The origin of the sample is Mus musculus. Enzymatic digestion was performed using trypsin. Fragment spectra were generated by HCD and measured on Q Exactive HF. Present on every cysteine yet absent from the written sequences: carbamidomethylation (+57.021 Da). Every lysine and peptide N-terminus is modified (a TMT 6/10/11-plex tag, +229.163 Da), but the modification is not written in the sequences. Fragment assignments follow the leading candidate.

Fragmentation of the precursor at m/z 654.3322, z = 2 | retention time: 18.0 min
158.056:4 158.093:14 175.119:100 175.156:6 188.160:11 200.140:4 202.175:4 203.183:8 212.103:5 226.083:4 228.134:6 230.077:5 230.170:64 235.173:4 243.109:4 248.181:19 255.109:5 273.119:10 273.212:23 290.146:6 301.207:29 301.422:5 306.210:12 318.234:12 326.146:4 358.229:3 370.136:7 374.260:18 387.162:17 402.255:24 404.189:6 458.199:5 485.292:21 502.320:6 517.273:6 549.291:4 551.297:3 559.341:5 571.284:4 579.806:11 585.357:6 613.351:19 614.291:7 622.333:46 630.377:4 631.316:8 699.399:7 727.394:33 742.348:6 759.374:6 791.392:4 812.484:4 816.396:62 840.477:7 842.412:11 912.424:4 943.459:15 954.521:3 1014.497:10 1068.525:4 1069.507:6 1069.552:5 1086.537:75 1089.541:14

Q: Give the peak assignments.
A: 175.119 is y1, 230.170 is tag ion, 622.333 is parent-CH4SO 2+, 727.394 is b5-CH4SO, 301.207 is b1, 402.255 is b2, 273.212 is a1, 485.292 is b3-CH4SO, 613.351 is b4-CH4SO, 374.260 is a2, 387.162 is y3-NH3, 943.459 is y8-CH4SO, 158.093 is y1-NH3, 842.412 is y7-CH4SO, 273.119 is y2-NH3, 631.316 is y5, 614.291 is y5-NH3, 840.477 is b6-CH4SO, 742.348 is y6-NH3, 404.189 is y3, 759.374 is y6, 517.273 is y4, 290.146 is y2, 1069.552 is b8-CH4SO, 791.392 is b5, 549.291 is b3, 954.521 is b7-CH4SO

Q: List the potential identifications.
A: ATM[+15.9949]QNLNDR - 99%

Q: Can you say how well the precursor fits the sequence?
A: Theory gives m/z 654.3324; the error is then -0.3 ppm.

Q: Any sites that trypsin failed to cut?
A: No missed cleavages.